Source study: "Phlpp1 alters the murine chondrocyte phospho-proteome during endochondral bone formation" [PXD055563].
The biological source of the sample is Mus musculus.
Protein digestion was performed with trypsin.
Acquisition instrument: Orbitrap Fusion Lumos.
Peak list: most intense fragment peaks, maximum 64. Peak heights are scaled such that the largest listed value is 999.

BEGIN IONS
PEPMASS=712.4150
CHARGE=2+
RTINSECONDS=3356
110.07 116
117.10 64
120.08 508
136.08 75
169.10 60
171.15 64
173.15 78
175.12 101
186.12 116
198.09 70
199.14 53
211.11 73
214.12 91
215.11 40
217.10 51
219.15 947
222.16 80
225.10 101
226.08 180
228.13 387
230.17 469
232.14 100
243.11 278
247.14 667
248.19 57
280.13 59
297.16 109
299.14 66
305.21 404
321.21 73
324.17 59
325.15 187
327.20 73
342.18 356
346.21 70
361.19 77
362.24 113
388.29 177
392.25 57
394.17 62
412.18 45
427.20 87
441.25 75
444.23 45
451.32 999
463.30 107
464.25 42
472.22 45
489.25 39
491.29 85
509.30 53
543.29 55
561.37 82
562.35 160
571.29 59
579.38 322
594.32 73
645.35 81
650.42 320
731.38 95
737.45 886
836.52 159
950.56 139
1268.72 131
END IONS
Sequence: FVVQNVSAQK[TMTpro]
Match confidence: very high, 99%
Formula: C58[13C]7H107N15[15N]2O18
Calculated monoisotopic mass: 1422.8156 Da
Mass error: -0.1 ppm
Intensity explained: 66%
Backbone bonds with an ion: 8 of 9
Protein: Heat shock protein 105 kDa (Hsph1, Q61699)
Taxon: Mus musculus
Precursor neutral mass: 1422.815 Da
Peak identities: 451.32 [y1], 219.15 [a2], 737.45 [y4], 247.14 [b2], 120.08 [Imm-F], 305.21 [intact tag], 228.13 [VQ internal], 342.18 [VQN internal], 579.38 [y2], 650.42 [y3], 243.11 [QN internal], 562.35 [y2-NH3], 836.52 [y5], 950.56 [y6], 186.12 [NV-CO internal], 214.12 [NV internal], 561.37 [y2-H2O], 441.25 [VVQN internal], 327.20 [VVQ internal], 346.21 [b3], 171.15 [VV-CO internal], 571.29 [b5-NH3], 199.14 [VV internal], 215.11 [QN-CO internal]